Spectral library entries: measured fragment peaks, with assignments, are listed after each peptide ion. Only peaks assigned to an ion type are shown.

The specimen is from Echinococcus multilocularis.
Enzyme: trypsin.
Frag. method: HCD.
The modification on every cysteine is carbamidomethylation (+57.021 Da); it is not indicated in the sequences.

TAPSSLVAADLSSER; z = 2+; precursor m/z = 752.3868
145.097	19	a2
157.097	19	internal PS-CO
158.092	7	y1-NH3
167.081	9	internal PS-H2O
173.092	8	b2
175.119	16	y1
185.092	23	internal PS
201.123	4	internal SL
254.113	34	internal PSS-H2O
270.144	4	b3
272.124	26	internal PSS
385.208	28	internal PSSL
391.194	6	y3
478.225	12	y4
484.277	10	internal PSSLV
539.283	8	b6-H2O
555.311	5	internal PSSLVA
591.309	38	y5
666.346	9	y13++
706.336	18	y6
777.373	38	y7
848.411	100	y8
947.479	64	y9
1060.566	20	y10
1147.592	23	y11
1234.626	20	y12
1331.681	11	y13
Probability: 0.99

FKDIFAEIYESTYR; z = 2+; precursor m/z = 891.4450
136.076	100	immonium Y
175.119	42	y1
261.159	21	internal IF
276.171	43	b2
373.183	15	b3-H2O
391.197	55	b3
476.290	17	a4
504.281	17	b4
526.262	24	y4
818.372	40	y6
931.454	39	y7
1060.498	43	y8
1131.531	77	y9
1278.602	84	y10
1391.675	22	y11
1506.715	48	y12
Probability: 0.99

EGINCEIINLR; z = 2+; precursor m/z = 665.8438
102.056	11	a1
169.061	28	b2-H2O
175.119	55	y1
187.071	49	b2
228.135	31	internal IN
275.080	18	internal NC
282.144	14	b3-H2O
288.204	19	y2
290.081	13	internal CE
300.155	12	b3
385.220	15	y3-NH3
396.188	22	b4-H2O
397.176	10	b4-NH3
402.246	72	y3
403.166	12	internal CEI
404.124	18	internal NCE
515.330	99	y4
556.221	15	b5-H2O
628.414	100	y5
739.443	12	y6-H2O
757.458	85	y6
917.487	81	y7
1014.498	19	y8-NH3
1031.531	76	y8
Probability: 0.99